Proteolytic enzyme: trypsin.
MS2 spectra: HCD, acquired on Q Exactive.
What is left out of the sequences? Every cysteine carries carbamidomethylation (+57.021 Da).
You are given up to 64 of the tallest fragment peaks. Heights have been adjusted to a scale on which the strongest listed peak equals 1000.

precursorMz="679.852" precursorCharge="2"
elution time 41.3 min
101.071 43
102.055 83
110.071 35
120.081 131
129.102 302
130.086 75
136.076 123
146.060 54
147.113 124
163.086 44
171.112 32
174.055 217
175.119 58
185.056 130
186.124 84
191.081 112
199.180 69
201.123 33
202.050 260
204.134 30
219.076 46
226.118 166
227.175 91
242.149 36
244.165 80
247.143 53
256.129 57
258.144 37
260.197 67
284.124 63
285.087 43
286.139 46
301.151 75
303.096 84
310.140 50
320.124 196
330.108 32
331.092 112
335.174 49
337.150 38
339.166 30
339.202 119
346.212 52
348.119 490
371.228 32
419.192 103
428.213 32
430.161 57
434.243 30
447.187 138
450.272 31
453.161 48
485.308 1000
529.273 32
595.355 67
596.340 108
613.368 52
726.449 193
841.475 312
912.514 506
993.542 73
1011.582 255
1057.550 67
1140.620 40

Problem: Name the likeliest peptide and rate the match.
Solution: W[Dioxidation]EVADLQPQLK (confidence 0.90)

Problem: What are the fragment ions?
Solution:
- 101.07: imm Q
- 102.06: imm E
- 129.10: y1-H2O+
- 130.09: y1-NH3+
- 147.11: y1+
- 171.11: internal VA
- 191.08: a1+
- 226.12: internal QP
- 242.15: internal LQ
- 260.20: y2+
- 286.14: internal VAD
- 320.12: a2+
- 330.11: b2-H2O+
- 339.20: internal LQP
- 348.12: b2+
- 371.23: y3-NH3+
- 419.19: a3+
- 428.21: internal ADLQ
- 447.19: b3+
- 485.31: y4+
- 596.34: y5-NH3+
- 613.37: y5+
- 726.45: y6+
- 841.48: y7+
- 912.51: y8+
- 1011.58: y9+
- 1140.62: y10+

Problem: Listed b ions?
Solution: b2 and b3.

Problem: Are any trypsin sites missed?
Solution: Missed sites: 0.

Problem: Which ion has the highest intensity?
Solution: For m/z 485.308, the assignment is y4+: the last 4 residues (PQLK), charge 1+.